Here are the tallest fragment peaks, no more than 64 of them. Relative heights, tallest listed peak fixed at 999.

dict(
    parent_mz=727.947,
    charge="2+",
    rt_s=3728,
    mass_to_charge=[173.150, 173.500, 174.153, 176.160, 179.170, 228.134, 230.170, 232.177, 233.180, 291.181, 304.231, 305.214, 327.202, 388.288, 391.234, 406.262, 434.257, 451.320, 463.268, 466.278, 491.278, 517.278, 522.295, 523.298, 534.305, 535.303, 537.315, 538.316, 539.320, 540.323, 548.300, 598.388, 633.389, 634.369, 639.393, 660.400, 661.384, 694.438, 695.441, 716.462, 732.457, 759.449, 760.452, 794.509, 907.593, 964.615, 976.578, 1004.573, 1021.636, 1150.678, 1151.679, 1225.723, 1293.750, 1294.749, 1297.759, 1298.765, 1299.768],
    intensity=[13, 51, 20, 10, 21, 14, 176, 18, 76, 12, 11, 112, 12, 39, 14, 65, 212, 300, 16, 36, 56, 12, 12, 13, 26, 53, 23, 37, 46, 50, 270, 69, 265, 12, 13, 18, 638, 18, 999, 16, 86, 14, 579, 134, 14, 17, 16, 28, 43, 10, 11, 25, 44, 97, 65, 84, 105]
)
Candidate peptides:
#1 [TMTpro]-EGGIVPFK[TMTpro]	very high
Observed mass: 1453.879 Da
Explained peaks: y1 +K[TMTpro] (451.320) | y2 +F (598.388) | y3 +P (695.441) | y4 +V (794.509) | y5 +I (907.593) | y6 +G (964.615) | y7 +G (1021.636) | b1 +[TMTpro]-E (434.257) | b2 +G (491.278) | b3 +G (548.300) | b4 +I (661.384) | b5 +V (760.452) | b7 +PF (1004.573) | a1 (406.262) | a4 (633.389) | a5 (732.457) | a7 (976.578) | internal-GGI (228.134) | internal-GGIV (327.202) | whole tag (305.214)

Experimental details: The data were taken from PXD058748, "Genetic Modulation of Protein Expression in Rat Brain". The sample is from Rattus norvegicus. Recorded for this sample: material: whole brain. Proteins were cut into peptides with trypsin. The peptide ions were fragmented by HCD; the mass spectrometer was Orbitrap Fusion.